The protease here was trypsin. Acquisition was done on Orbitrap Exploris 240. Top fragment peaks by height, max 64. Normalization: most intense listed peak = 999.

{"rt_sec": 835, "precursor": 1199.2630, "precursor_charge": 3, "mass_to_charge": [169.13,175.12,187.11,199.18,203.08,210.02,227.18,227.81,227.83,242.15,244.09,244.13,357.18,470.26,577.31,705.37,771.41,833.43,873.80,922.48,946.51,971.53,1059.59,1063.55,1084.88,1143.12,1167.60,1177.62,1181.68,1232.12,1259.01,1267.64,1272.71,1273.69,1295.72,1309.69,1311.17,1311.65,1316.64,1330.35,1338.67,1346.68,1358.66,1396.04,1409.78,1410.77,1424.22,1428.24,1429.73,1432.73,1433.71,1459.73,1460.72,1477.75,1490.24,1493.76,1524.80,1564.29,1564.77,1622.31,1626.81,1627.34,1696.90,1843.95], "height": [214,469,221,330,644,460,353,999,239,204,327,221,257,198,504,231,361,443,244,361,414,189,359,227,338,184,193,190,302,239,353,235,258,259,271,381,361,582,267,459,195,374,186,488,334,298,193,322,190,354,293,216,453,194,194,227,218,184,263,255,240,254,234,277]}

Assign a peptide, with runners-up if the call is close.
LLQDFDATASAEFTEIFTADHNVILGAQPAAYR, 99%

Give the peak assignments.
y_1 (175.12) | a_2 (199.18) | b_2 (227.18) | int(LGA) (242.15) | int(ATA) (244.13) | int(LQD) (357.18) | b_4 (470.26) | y_5 (577.31) | y_6 (705.37) | y_8 (833.43) | y_17++ (922.48) | y_9 (946.51) | y_10 (1059.59) | y_21++ (1167.60) | y_22++ (1232.12) | y_23++ (1267.64) | y_12 (1272.71) | y_24++ (1311.17) | b_24-H2O++ (1316.64) | y_25++ (1346.68) | y_13 (1409.78) | y_27-NH3++ (1424.22) | y_27++ (1432.73) | y_28++ (1490.24) | y_14 (1524.80) | y_16 (1696.90) | y_17 (1843.95)